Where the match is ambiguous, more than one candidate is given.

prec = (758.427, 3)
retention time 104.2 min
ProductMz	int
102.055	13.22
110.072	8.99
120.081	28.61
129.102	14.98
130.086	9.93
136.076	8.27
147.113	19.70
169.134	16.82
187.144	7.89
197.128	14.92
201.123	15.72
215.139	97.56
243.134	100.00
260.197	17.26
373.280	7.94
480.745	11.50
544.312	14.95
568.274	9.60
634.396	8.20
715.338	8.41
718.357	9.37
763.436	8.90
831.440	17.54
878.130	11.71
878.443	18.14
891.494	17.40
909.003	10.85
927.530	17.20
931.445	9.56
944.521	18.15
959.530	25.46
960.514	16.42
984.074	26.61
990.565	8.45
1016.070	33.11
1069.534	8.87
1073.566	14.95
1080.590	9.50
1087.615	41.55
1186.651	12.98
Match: LELTEM(ox)ARLLPVQENFLLK (confidence 99%)
PTMs: oxidation on M6 | Theoretical neutral mass: 2272.2501 Da | Explained intensity: 81% | Cleavages seen: 14 of 18 | Residues whose order the peaks leave open: E5-R8, N15-F16
Fragment matches: y1 at 147.113 | y2 at 260.197 | y3 at 373.280 | y3^2 at 187.144 | y5 at 634.396 | y6 at 763.436 | y7 at 891.494 | y8 at 990.565 | y9 at 1087.615 | y9^2 at 544.312 | y15^2 at 909.003 | y16^2 at 959.530 | y17^2 at 1016.070 | y18^2 at 1080.590 | b2 at 243.134 | b8^2 at 480.745 | b9 at 1073.566 | b10 at 1186.651 | y1-18 at 129.102 | y1-17 at 130.086 | y16-64^2 at 927.530 | y17-64^2 at 984.074 | b6-18 at 715.338 | a2 at 215.139 | PV-28 internal at 169.134 | PV internal at 197.128 | PVQEN internal at 568.274 | immonium E at 102.055 | immonium F at 120.081

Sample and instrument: Sample from Mus musculus. Experimental condition: strain: C57BL/10J; extract: SDS lysate, MED FASP LysC and trypsin digest. Protease: trypsin. Data were collected with HCD fragmentation on Q Exactive HF.